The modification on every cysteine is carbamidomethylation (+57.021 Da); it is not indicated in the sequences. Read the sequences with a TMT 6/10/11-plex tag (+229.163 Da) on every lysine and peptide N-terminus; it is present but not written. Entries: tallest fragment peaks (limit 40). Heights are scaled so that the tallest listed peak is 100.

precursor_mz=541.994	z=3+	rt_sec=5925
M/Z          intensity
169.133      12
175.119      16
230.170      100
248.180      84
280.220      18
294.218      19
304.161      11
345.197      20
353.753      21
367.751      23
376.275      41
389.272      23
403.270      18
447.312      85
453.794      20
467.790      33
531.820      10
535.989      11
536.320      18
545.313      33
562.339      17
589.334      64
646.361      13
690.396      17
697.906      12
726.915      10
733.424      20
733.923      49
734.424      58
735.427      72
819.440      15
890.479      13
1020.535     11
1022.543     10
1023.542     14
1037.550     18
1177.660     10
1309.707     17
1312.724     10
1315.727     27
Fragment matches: 376.28 -> y1 +K, 447.31 -> y2 +A, 562.34 -> y3 +D, 690.40 -> y4 +Q, 819.44 -> y5 +E, 890.48 -> y6 +A, 1037.55 -> y7 +F, 294.22 -> b1++ +K, 367.75 -> b2++ +F, 403.27 -> b3++ +A, 467.79 -> b4++ +E, 531.82 -> b5++ +Q, 1177.66 -> b6 +D, 589.33 -> b6++, 545.31 -> y3-NH3, 535.99 -> precursor-H2O+++, 536.32 -> precursor-NH3+++, 230.17 -> intact tag
First choice: KFAEQDAK
Match confidence: 99%
Next best: none
Calculated mass: 1622.9600 Da
Matched intensity: 50%
Bonds covered: 7 of 7
Species: Homo sapiens
Observed mass: 1622.960 Da
Stretches of unproven order: none

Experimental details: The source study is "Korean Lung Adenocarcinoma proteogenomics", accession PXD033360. Derived from Homo sapiens. Recorded for this sample: material: lung tissue; clinical group: never-smoker lung adenocarcinoma without EGFR or ALK alteration; extract: tryptic peptides, high-pH reversed-phase fraction, global proteome; fraction: 7. Proteolysis was carried out with trypsin. Mass spectrometer Q Exactive, fragmentation HCD.